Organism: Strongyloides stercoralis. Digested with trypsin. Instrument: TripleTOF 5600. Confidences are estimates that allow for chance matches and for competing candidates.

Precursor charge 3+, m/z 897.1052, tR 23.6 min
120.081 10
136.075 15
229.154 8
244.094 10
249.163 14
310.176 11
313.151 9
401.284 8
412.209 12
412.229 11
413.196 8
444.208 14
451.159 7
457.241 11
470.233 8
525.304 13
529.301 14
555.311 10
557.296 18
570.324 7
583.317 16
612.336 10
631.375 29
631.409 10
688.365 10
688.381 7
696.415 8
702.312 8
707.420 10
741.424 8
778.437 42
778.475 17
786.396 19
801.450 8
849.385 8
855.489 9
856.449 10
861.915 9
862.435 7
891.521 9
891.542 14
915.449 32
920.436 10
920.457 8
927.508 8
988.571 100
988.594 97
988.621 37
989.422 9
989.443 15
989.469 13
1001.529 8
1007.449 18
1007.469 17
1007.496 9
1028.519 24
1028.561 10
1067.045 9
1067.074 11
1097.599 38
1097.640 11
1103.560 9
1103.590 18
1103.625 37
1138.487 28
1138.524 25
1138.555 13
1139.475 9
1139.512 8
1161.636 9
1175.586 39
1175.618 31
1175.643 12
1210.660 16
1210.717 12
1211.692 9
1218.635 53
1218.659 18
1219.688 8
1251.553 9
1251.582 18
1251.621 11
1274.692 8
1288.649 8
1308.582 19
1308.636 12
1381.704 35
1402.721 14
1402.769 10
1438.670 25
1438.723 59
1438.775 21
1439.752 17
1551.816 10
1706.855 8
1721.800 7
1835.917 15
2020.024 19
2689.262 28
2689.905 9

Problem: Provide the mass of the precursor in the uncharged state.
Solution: Mass (neutral) 2688.294 Da, computed as (m/z − 1.00728) × 3.

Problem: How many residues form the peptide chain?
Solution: The peptide is 23 residues long.

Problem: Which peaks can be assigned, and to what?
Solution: 401.284 is y3+ +LLR, 631.375 is y5+ +TE, 778.437 is y6+ +F, 891.521 is y7+ +L, 988.571 is y8+ +P, 1103.625 is y9+ +D, 1218.635 is y10+ +D, 1381.704 is y11+ +Y, 1438.723 is y12+ +G, 1551.816 is y13+ +L, 702.312 is b6+, 849.385 is b7+ +F, 920.436 is b8+ +A, 1007.449 is b9+ +S, 1138.487 is b10+ +M, 1251.582 is b11+ +L, 1308.582 is b12+ +G, 989.443 is b9-H2O+, 120.081 is immonium F, 136.075 is immonium Y

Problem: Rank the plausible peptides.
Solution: KDWSANFASMLGYDDPLFTELLR
Est. probability: 99%

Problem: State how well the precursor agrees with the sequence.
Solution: The expected m/z is 897.1037, making the error +1.6 ppm.

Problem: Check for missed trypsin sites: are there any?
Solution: It contains 1, located after K1.

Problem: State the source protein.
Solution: Citrate synthase (A0AAF5HZ48), residues 269 to 291; number of other genes with the same peptide: 1.